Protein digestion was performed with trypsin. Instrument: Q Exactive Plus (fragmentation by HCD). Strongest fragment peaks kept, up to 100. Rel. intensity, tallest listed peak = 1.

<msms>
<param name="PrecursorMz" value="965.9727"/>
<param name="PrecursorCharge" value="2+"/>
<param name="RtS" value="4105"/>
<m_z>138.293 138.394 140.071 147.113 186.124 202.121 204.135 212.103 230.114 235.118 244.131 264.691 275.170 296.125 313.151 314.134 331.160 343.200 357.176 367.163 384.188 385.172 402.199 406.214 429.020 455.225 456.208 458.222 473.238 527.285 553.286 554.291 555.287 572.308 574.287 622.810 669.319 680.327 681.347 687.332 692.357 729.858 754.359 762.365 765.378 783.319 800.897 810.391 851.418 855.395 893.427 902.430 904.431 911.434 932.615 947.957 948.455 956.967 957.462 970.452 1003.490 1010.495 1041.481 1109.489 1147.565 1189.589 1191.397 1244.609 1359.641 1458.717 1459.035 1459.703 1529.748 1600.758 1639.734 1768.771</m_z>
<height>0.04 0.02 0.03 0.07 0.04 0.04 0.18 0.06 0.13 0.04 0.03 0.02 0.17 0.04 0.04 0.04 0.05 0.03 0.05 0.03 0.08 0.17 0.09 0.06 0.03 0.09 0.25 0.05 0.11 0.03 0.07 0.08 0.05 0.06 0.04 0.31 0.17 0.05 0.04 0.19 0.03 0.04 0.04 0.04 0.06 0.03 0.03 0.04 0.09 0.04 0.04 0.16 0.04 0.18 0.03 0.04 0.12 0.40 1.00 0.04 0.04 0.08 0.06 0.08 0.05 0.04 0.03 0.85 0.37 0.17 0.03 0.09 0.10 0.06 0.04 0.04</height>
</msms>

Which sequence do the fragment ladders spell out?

A precursor at m/z 965.9727 with charge 2+ means a neutral mass of 1929.931 Da.

y ladder (C-terminus first), start = water + proton (19.018):
y1 147.113: +128.095 = K
y2 204.135: +57.022 = G
y3 275.170: +71.035 = A
y4 406.214: +131.044 = M
y5 553.286: +147.072 = F
y6 681.347: +128.061 = Q
y7 810.391: +129.044 = E
y8 911.434: +101.043 = T
y9 1010.495: +99.061 = V
y10 1147.565: +137.070 = H
y11 1244.609: +97.044 = P
y12 1359.641: +115.032 = D
y13 1458.717: +99.076 = V
y14 1529.748: +71.031 = A
From the last y ion to the intact peptide (MH+): 401.19 = a stretch that the mass alone does not identify

b ions in order from the N-terminus, measured from a proton (1.007):
b2 230.114: +229.107 = a gap consistent with Q + T
b3 331.160: +101.046 = T
b4 402.199: +71.039 = A
b5 473.238: +71.039 = A
b6 572.308: +99.070 = V
b7 687.332: +115.024 = D

Sequence with mass gaps: [gap 229.107]TAAVDPHVTEQFMAGK.

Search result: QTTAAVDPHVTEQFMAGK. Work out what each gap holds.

Gap 229.107 -> QT (229.106)
Total: 1929.925 Da calculated, 1929.931 Da from the precursor.

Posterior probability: 0.99
Annotated peaks: {"y1": 147.11, "y2-H2O": 186.12, "a2": 202.12, "y2": 204.14, "b2-H2O": 212.10, "b2": 230.11, "int. PH": 235.12, "int. TAA": 244.13, "y3": 275.17, "b3-H2O": 313.15, "b3-NH3": 314.13, "b3": 331.16, "int. TAAV": 343.20, "int. AAVD": 357.18, "b4-H2O": 384.19, "b4-NH3": 385.17, "b4": 402.20, "y4": 406.21, "b5-H2O": 455.23, "b5-NH3": 456.21, "b5": 473.24, "y5": 553.29, "b6-H2O": 554.29, "b6-NH3": 555.29, "b6": 572.31, "y10++": 574.29, "y11++": 622.81, "b7-H2O": 669.32, "y12++": 680.33, "y6": 681.35, "b7": 687.33, "y13++": 729.86, "b14-H2O++": 754.36, "y14++": 765.38, "y15++": 800.90, "y7": 810.39, "y16++": 851.42, "b16-H2O++": 855.40, "y8-H2O": 893.43, "b9-NH3": 904.43, "y8": 911.43, "parent-H2O++": 956.97, "parent-NH3++": 957.46, "b10-NH3": 1003.49, "y9": 1010.50, "y10": 1147.57, "y11": 1244.61, "y12": 1359.64, "y13": 1458.72, "y14": 1529.75, "y15": 1600.76, "b15-NH3": 1639.73}